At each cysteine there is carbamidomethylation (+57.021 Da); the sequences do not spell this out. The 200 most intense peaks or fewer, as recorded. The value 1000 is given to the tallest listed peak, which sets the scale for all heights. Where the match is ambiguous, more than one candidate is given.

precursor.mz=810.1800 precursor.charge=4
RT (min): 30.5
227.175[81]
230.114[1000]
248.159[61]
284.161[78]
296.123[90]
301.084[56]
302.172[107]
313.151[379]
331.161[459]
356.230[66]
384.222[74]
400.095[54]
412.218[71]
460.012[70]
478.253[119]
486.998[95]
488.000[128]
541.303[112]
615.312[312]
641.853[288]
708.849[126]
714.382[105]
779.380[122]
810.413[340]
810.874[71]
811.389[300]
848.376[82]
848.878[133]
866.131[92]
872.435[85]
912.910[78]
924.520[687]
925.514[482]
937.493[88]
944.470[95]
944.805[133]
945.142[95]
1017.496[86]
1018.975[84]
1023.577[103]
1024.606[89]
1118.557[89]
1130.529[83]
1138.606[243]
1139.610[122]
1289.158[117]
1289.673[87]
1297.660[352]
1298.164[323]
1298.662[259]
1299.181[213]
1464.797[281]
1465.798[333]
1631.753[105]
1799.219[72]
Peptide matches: {"TQTVTISDNANAVKSEIPTKDVPIVHTETK at M+1": 0.45, "TQTVTISDNAN[Deamidated]AVKSEIPTKDVPIVHTETK": 0.25, "TQTVTISDN[Deamidated]ANAVKSEIPTKDVPIVHTETK": 0.20}
Assignments, taking the likeliest candidate:
ion	m/z
b2	230.114
y2	248.159
internal TVT-H2O	284.161
internal TVT	302.172
b3-H2O	313.151
b3	331.161
b4-H2O	412.218
y4	478.253
y5	615.312
y6	714.382
y8	924.520
y9	1023.577
y10	1138.606
y10 13C	1139.610
b13-H2O	1297.660
b13-H2O 13C	1298.662
y13	1464.797
y13 13C	1465.798

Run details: The sample derives from Homo sapiens. Recorded for this sample: material: lung tissue; clinical group: adjacent non-tumor lung; method: label-free LC-MS/MS, Q Exactive, basic reversed-phase fractionation; fraction: bRPLC fraction 02. Enzyme: trypsin. Tandem mass spectra were obtained by HCD.